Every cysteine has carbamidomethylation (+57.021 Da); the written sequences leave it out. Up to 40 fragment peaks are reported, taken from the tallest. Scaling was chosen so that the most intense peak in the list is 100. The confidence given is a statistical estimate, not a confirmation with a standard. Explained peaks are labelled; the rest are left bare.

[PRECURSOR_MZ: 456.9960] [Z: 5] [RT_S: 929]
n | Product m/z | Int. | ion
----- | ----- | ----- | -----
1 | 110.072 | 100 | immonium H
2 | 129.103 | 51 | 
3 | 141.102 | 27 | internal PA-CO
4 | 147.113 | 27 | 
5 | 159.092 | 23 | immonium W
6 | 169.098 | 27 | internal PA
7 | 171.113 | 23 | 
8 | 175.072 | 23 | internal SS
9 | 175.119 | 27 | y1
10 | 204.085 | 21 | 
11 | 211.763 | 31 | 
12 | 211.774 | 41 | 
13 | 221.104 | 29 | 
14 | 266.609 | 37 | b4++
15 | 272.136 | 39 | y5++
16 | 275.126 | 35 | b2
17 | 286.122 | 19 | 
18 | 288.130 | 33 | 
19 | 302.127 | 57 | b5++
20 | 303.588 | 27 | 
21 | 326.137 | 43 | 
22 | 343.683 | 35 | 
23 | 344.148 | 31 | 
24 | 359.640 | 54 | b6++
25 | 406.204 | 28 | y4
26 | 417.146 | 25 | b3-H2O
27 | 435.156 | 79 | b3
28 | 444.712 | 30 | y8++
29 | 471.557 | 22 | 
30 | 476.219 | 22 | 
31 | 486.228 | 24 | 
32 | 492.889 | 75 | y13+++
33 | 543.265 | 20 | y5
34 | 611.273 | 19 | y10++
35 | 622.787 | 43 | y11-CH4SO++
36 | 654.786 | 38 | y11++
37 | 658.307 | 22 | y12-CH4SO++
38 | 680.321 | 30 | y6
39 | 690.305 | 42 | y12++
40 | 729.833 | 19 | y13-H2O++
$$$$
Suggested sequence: HHCPADSPASWM(+15.99)HAHHGSSR
ID confidence: 99%
Other possibilities: none in contention
Modified residues: oxidation on M12
Theoretical neutral mass: 2279.9450 Da
Bonds covered: 14 of 19
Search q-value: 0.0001
Organism: Mus musculus
Neutral mass: 2279.944 Da
Order not fixed by the main ion series: W11-M12, H13-A14, G17-S19

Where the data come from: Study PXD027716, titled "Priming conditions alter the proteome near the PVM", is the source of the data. Organism of origin: Mus musculus. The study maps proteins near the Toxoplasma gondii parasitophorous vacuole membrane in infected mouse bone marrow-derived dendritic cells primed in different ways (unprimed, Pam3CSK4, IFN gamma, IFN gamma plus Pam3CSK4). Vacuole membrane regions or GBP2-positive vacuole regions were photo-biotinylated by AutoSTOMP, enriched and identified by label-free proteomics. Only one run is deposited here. Conditions of this sample: strain: T. gondii ME49 expressing GFP and luciferase; material: bone marrow-derived dendritic cells; treatment: Toxoplasma gondii infection; time: 2 h post-infection. Enzymatic digestion was performed using trypsin. Instrument = Q Exactive HF; fragmentation = HCD.